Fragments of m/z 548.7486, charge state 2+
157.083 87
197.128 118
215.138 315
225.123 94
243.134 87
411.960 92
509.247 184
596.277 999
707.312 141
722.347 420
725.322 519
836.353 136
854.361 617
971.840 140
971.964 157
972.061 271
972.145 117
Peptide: ELEESGYNR
Match confidence: confident, 99%
Calculated monoisotopic mass: 1095.4833 Da; Matched intensity: 69%; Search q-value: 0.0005; Source protein: FtsJ cell division protein (SS50377_13400, V6LSC1); Location: 708-716
Labelled peaks: a2 = 215.138; b2-H2O = 225.123; b2 = 243.134; y4 = 509.247; y5 = 596.277; y6-H2O = 707.312; y6 = 725.322; y7-H2O = 836.353; y7 = 854.361

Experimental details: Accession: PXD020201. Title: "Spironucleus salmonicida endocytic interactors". The origin of the sample is Spironucleus salmonicida. Conditions of this sample: extract: native anti-HA co-immunoprecipitation eluate. Digested with trypsin. Spectra from Orbitrap Fusion Lumos.